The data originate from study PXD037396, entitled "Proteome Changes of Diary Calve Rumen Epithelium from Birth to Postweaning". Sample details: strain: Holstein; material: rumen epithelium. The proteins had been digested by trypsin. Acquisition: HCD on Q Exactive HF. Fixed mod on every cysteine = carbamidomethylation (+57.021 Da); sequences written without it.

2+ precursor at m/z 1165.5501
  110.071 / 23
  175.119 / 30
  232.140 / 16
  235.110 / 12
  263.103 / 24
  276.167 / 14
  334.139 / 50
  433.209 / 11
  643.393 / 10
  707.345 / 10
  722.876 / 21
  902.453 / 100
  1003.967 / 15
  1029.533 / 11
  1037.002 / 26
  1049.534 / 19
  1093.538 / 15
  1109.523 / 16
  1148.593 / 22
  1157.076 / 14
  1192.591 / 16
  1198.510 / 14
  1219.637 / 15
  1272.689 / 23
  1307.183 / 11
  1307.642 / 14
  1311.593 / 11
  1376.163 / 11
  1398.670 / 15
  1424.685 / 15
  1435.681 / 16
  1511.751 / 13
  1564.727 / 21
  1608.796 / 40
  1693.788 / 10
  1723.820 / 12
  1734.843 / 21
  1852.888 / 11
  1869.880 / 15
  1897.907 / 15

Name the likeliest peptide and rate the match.
1) DFAVYGLENEYQEEGQLLGR	0.99

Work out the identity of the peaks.
334.139 [b3]; 175.119 [y1]; 263.103 [b2]; 1734.843 [y15]; 1564.727 [y13]; 1192.591 [y10]; 1435.681 [y12]; 232.140 [y2]; 1897.907 [y16]; 235.110 [a2]; 433.209 [b4]; 1029.533 [y9]; 643.393 [y6]

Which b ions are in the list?
b2, b3 and b4.

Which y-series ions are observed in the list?
y1, y2, y6, y9, y10, y12, y13, y15 and y16.

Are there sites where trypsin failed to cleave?
Missed sites: 0.

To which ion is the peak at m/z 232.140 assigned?
m/z 232.140, ion y2, the last 2 residues (GR), charge 1+.